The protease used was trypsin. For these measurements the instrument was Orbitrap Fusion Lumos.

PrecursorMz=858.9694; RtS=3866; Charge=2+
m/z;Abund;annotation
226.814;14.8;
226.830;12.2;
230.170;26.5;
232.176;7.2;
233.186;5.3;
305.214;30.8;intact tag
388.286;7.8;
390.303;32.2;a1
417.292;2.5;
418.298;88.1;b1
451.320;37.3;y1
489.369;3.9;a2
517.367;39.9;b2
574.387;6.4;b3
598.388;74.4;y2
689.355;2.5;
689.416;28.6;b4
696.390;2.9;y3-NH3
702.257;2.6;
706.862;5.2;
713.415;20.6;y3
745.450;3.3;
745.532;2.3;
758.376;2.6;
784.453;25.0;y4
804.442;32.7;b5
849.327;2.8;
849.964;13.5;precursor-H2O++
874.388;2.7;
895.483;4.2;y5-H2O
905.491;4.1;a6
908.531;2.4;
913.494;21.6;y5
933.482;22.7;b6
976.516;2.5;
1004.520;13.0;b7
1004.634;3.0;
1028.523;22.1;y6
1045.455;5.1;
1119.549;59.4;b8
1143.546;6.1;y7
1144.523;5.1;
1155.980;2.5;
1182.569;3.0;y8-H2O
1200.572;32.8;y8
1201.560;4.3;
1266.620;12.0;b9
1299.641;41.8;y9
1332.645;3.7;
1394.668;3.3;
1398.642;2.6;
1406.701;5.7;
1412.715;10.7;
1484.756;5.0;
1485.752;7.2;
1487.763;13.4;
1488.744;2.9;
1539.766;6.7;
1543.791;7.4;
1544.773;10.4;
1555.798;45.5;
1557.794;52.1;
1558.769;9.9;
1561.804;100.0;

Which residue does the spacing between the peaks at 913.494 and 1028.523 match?
gap=115.029; residue=aspartate (D); residue mass=115.027

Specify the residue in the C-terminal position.
K, that is, lysine.

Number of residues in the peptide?
The peptide has 10 residues.

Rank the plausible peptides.
[+304.2071]-IVGDDEADFK[+304.2071]
Probability: 0.99
Other candidates: none close

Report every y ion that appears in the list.
y1, y2, y3, y4, y5, y6, y7, y8 and y9.

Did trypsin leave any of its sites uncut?
No missed cleavages.